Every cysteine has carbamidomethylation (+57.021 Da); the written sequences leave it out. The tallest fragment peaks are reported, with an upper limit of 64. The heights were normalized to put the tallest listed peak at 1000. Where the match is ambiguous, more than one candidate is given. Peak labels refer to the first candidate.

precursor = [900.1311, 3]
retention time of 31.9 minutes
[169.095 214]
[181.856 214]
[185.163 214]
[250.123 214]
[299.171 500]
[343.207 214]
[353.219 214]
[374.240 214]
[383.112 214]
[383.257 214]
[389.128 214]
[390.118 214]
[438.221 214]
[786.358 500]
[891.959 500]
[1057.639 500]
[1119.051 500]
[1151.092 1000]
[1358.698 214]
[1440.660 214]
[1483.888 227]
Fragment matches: 374.240 y3, 1057.639 y9, 1483.888 y13, 1151.092 y21^2+, 786.358 b8, 185.163 a2
Top hit: VLGQGEDSDQGELVDVKDIVEVVQK
Estimated confidence: 0.60

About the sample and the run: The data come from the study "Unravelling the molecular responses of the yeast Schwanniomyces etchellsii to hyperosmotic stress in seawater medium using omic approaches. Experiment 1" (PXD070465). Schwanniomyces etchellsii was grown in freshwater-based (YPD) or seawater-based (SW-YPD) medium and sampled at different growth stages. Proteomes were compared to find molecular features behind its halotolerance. Recorded for this sample: organism: Schwanniomyces etchellsii; strain: CECT 11406; material: yeast cells. Proteolysis was carried out with trypsin. Spectrometer: TripleTOF 6600+.